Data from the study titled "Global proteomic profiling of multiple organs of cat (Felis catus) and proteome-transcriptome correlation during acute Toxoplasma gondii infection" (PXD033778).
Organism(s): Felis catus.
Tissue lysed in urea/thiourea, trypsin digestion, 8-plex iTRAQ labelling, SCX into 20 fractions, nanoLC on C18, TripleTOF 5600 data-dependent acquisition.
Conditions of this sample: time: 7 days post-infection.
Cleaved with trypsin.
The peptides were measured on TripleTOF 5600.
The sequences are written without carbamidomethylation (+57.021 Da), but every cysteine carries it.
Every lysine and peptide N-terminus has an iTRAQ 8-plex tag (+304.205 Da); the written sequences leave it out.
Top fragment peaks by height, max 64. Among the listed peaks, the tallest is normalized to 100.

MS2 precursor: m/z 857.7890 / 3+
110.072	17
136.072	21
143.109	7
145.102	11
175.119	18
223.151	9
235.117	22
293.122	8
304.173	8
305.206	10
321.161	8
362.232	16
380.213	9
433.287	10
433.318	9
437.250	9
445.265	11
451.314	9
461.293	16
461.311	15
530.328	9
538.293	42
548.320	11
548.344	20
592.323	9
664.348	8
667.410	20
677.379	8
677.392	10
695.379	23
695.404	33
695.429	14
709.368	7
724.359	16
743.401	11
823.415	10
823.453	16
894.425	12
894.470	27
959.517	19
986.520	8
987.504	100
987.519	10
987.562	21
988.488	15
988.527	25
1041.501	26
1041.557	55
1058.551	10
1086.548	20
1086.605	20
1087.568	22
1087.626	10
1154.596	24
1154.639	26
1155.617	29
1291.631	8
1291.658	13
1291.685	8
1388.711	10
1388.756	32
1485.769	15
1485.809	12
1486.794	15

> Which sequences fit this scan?
GVSFYEVPPHLFAVADTVYR, almost certain

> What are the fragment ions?
b6 (987.504) | y9 (1041.557) | y4 (538.293) | b4 (695.404) | y8 (894.470) | y10 (1154.639) | PH internal (235.117) | b3 (548.344) | a4 (667.410) | a6 (959.517) | y1 (175.119) | imm H (110.072) | b1 (362.232) | y6 (724.359) | y13 (1485.769) | b2 (461.311) | y13²⁺ (743.401) | b4-H2O (677.392) | y7 (823.415) | y12 (1388.711) | b3-H2O (530.328) | y3 (437.250) | PPHLF internal (592.323) | y2-NH3 (321.161) | y11 (1291.685) | b10²⁺ (709.368)

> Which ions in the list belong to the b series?
b1, b2, b3, b4, b6 and b10.